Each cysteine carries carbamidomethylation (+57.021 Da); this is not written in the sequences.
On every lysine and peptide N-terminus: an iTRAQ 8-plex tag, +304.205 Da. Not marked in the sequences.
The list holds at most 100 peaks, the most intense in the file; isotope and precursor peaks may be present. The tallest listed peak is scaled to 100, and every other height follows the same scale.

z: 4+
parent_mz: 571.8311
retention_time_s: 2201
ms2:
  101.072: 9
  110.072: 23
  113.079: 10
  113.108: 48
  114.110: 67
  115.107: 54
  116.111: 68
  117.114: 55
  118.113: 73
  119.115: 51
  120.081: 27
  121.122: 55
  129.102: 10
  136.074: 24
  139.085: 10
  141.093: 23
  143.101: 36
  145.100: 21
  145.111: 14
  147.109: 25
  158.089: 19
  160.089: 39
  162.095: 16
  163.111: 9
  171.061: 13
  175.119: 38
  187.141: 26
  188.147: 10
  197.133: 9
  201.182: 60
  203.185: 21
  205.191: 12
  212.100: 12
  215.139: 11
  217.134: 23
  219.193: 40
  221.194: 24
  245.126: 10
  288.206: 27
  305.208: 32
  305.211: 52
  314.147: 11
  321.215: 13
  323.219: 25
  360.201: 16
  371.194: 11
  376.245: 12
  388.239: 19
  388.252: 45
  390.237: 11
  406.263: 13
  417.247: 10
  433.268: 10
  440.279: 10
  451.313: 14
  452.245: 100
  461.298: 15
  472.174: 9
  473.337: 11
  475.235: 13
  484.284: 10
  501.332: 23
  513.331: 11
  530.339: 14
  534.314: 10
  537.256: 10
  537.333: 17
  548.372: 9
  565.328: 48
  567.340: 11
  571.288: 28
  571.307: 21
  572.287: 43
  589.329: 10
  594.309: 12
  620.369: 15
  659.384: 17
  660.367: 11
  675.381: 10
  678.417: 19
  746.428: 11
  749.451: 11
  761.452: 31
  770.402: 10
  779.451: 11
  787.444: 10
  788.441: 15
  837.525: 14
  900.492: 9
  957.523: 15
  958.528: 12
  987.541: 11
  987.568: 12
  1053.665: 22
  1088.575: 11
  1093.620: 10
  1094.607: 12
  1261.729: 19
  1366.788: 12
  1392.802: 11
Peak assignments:
175.12,y1+
288.21,y2+
417.25,y3+
530.34,y4+
659.38,y5+
787.44,y6+
987.54,y8+
406.26,b1+
534.31,b2+
1053.67,b4+
749.45,b8++
770.40,y6-NH3+
1366.79,b7-H2O+
567.34,p-H2O++++
101.07,immonium Q
113.11,tag reporter
114.11,tag reporter
115.11,tag reporter
116.11,tag reporter
117.11,tag reporter
118.11,tag reporter
119.12,tag reporter
121.12,tag reporter
Sequences that fit: {"TQSKPFSIQELELR": "strong"}
Modifications: only the fixed ones
Calculated monoisotopic mass: 2283.3048 Da
Precursor error: -4.2 ppm
Share of listed intensity explained: 32%
Bonds covered: 10 of 13
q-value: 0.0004
Protein match: Nuclear receptor corepressor 2 (Ncor2, Q9WU42)
Position in protein: 1980-1993
Protein's organism: Mus musculus
Observed mass: 2283.295 Da
Order not shown by the fragments: S3-K4, P5-F6, S7-I8

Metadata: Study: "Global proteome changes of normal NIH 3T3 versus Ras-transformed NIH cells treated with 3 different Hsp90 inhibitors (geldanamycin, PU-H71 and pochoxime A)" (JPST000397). Sample source (organism): Mus musculus. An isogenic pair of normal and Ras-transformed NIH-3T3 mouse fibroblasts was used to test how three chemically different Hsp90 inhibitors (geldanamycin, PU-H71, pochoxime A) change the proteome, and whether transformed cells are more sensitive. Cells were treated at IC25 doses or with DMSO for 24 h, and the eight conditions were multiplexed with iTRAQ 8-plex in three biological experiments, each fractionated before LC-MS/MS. The sample: material: cultured fibroblast cells; time: 24 h treatment; medium: DMEM with 10% fetal bovine serum; mixed in run: normal NIH-3T3 and Ras-transformed NIH-3T3 cells treated with vehicle (DMSO), geldanamycin, PU-H71 or pochoxime A. Protease: trypsin. The peptides were measured on TripleTOF 5600.